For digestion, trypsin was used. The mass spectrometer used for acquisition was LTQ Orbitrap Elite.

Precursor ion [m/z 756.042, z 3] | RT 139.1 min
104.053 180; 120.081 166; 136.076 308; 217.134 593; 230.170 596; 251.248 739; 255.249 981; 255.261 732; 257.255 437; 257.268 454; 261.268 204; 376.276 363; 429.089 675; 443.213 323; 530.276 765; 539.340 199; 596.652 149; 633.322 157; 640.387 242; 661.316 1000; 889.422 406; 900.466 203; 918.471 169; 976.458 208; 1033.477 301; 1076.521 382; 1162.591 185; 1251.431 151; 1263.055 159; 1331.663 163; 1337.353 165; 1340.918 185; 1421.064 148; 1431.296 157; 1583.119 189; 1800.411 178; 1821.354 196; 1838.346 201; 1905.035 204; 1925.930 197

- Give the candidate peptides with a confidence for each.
  * (+229.16)-GENMLDSGAPFYDTYK(+229.16) (99%)

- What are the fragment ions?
  661.316 [b4]; 530.276 [b3]; 230.170 [intact tag]; 889.422 [b6]; 376.276 [y1]; 136.076 [imm. Y]; 1033.477 [b8]; 640.387 [y3]; 976.458 [b7]; 900.466 [y5-18]; 539.340 [y2]; 1162.591 [y7]; 104.053 [imm. M]; 918.471 [y5]; 120.081 [imm. F]; 633.322 [a4]